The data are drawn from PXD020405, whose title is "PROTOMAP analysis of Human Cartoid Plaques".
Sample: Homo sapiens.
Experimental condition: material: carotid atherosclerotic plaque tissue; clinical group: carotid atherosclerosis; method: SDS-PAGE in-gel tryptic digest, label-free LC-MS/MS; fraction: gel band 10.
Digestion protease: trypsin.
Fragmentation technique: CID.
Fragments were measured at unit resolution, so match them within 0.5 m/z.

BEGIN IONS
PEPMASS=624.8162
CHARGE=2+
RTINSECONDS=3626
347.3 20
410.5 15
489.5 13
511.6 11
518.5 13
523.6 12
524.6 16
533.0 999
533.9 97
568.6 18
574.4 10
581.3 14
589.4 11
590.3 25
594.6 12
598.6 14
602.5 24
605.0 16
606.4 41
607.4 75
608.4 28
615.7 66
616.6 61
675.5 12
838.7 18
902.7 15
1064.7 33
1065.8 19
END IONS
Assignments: 347.3 -> y3 +ATR; 1064.7 -> y9; 533.0 -> y9++; 574.4 -> b5; 1065.8 -> y9 iso1
Matches:
  LAPEYE(cam)AAATR (0.90)
Modifications: carbamidomethylation on E6 | Elemental formula: C54H85N15O19 | Precursor mass error: +2.6 ppm | Explained intensity: 63% | Bond coverage: 3 of 10 | Taxon: Homo sapiens | Measured neutral mass: 1247.618 Da